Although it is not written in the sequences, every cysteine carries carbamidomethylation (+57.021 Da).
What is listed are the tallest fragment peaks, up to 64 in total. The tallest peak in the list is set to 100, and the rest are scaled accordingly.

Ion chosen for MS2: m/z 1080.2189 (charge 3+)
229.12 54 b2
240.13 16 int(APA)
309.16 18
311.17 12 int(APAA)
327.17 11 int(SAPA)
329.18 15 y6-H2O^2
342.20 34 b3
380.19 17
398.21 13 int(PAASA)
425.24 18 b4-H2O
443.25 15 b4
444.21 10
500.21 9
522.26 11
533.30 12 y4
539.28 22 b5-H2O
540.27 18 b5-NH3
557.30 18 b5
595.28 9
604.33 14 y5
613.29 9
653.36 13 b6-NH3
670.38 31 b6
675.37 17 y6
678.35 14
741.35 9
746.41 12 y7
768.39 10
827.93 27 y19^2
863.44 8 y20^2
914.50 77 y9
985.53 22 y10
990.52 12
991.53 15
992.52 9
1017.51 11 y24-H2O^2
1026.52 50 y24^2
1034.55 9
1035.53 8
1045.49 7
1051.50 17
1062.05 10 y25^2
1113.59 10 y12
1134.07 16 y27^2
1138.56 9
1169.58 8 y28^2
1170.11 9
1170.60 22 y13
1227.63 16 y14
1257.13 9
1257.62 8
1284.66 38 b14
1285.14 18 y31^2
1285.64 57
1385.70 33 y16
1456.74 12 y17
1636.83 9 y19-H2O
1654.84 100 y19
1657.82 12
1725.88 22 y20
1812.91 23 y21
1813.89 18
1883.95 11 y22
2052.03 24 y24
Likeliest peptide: DLITNIGSSAGSAPAASAPTATGGGGAAPAAAAKEEK
Match probability: 90%
Modifications: none; Precursor mass error: +7.3 ppm; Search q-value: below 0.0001; From protein: Large ribosomal subunit protein P1 (DPMN_183119, A0A9D4DGM2); Protein positions: 58-94; Species: Dreissena polymorpha; Neutral mass: 3237.635 Da; Order taken from the database: D1-L2, G7-S9, G11-S12, P19-T20, T22-G23, G26-A27, P29-A30, K34-K37

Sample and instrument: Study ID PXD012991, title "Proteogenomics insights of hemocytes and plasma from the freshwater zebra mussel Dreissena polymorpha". organism=Dreissena polymorpha. Enzymatic digestion was performed using trypsin. The instrument in this experiment was Q Exactive.